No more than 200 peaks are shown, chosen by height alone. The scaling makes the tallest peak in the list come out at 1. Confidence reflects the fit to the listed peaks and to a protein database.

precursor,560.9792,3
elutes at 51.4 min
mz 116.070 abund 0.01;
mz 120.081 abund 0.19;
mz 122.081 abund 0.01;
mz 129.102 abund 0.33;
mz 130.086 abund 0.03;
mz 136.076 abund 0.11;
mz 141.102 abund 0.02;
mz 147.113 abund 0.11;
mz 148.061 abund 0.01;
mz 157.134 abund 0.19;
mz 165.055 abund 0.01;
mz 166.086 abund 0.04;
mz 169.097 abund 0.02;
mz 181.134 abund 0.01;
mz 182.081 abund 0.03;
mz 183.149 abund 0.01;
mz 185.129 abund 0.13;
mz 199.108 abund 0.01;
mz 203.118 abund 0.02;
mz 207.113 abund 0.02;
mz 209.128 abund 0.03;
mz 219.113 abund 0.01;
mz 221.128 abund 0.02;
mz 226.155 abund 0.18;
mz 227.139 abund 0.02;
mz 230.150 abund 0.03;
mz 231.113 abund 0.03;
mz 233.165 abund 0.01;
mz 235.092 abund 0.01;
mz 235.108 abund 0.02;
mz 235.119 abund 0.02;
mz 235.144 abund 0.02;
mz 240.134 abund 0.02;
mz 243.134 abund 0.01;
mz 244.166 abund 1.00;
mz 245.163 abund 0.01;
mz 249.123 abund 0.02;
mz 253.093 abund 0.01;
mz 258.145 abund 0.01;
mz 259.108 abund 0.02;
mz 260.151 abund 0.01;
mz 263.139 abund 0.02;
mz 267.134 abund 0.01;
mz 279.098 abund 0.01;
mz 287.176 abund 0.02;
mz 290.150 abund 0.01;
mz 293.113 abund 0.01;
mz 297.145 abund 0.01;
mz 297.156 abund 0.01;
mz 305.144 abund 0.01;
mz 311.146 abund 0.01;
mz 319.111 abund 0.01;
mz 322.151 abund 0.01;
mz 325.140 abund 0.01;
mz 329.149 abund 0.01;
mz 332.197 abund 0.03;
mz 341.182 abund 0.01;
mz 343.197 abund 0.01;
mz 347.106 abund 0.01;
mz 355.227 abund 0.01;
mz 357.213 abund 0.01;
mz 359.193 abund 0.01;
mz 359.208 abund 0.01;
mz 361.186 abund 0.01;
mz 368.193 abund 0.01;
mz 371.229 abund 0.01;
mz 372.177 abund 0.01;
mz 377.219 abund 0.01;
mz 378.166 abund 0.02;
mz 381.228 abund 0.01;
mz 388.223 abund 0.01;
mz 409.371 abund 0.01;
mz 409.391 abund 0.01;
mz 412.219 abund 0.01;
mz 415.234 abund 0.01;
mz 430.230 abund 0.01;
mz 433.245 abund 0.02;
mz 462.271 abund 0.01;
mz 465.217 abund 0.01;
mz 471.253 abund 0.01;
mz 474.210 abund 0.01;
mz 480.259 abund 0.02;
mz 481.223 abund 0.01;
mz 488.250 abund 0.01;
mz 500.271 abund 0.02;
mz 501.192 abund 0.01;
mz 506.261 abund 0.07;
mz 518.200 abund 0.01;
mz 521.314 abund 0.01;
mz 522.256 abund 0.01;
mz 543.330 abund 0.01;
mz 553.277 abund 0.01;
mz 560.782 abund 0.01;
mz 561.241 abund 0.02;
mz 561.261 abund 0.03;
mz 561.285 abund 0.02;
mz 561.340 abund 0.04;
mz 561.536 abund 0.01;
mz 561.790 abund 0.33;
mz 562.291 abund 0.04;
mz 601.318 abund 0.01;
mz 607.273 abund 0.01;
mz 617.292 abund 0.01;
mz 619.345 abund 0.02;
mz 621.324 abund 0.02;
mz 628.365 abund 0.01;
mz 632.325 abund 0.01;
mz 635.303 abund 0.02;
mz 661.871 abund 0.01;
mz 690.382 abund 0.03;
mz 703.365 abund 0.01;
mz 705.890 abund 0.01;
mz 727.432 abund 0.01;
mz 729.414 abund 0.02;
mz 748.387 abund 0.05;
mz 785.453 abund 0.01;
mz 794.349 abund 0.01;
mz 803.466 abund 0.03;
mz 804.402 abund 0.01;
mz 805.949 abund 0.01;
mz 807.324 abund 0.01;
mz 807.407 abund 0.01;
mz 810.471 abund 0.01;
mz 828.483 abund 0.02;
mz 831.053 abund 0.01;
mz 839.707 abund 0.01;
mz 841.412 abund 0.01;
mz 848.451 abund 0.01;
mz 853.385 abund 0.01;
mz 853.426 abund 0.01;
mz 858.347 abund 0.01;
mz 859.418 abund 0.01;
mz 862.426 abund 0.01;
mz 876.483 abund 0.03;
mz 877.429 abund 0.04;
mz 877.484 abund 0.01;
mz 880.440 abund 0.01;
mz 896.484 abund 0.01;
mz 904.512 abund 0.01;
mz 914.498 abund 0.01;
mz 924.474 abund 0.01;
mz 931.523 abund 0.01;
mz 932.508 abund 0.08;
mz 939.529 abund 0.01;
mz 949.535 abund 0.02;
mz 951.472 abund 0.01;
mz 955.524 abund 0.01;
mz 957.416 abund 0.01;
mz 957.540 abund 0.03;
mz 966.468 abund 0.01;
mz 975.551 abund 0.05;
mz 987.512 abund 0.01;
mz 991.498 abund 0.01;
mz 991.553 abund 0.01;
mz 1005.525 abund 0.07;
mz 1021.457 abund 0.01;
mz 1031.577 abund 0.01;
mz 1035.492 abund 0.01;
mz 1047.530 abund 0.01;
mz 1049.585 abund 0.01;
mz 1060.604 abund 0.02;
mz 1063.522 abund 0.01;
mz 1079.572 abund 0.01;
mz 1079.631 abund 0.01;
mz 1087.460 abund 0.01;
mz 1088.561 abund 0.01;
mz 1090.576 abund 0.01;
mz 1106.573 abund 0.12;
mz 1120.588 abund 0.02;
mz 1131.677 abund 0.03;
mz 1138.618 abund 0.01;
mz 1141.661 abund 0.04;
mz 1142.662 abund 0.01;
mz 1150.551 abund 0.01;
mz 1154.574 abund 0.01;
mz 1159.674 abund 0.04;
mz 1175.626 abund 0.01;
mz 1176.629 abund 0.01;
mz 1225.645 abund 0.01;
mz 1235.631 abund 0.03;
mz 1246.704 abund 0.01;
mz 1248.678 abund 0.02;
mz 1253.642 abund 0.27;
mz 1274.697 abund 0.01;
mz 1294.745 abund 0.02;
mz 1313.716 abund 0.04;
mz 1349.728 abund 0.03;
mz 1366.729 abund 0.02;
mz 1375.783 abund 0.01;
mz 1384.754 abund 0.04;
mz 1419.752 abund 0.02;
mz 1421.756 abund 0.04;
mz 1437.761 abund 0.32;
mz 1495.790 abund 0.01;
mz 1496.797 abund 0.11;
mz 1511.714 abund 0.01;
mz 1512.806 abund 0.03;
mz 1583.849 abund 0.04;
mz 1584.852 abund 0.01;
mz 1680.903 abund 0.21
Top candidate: ALFTKELEKVYDPK (99%)
Modified residues: none
Formula: C79H125N17O23
Matched intensity: 57%
Residues whose order the peaks leave open: A1-L2
Peak annotations: 120.081 is Imm-F; 129.102 is y1-H2O; 130.086 is y1-NH3; 136.076 is Imm-Y; 147.113 is y1; 157.134 is a2; 185.129 is b2; 221.128 is int(FT-CO); 226.155 is y2-H2O; 227.139 is y2-NH3; 230.150 is int(TK); 231.113 is int(FT-H2O); 235.144 is int(VY-CO); 240.134 is int(KE-H2O); 243.134 is int(EL); 244.166 is y2; 249.123 is int(FT); 258.145 is int(KE); 263.139 is int(VY); 279.098 is int(YD); 332.197 is b3; 341.182 is y3-H2O; 357.213 is int(EKV); 359.193 is y3; 359.208 is int(FTK-H2O); 371.229 is int(KEL); 372.177 is int(ELE); 377.219 is int(FTK); 378.166 is int(VYD); 415.234 is b4-H2O; 433.245 is b4; 500.271 is int(KELE); 506.261 is int(FTKE); 522.256 is y4; 543.330 is b5-H2O; 621.324 is y5; 661.871 is b11(2+); 690.382 is b6; 785.453 is b7-H2O; 803.466 is b7; 904.512 is a8; 914.498 is b8-H2O; 932.508 is b8; 991.553 is y8; 1060.604 is b9; 1120.588 is y9; 1131.677 is a10; 1141.661 is b10-H2O; 1142.662 is b10-H2O isotope; 1159.674 is b10; 1248.678 is y10; 1349.728 is y11; 1419.752 is b12-H2O; 1437.761 is b12; 1496.797 is y12

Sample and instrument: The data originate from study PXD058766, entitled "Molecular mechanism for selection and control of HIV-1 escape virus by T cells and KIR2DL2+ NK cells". The study's record names Homo sapiens and Human immunodeficiency virus 1. The sample: strain: CD4.221-C*12:02; material: B lymphoblastoid cells; treatment: HIV-1 NL4-3 PolV472A infection; genotype: virus Pol V472A mutant; time: 3 days post infection; extract: HLA class I peptides (W6/32 immunoprecipitation); fraction: odd fraction pool. Protease digestion: not performed. MS used: Q Exactive HF.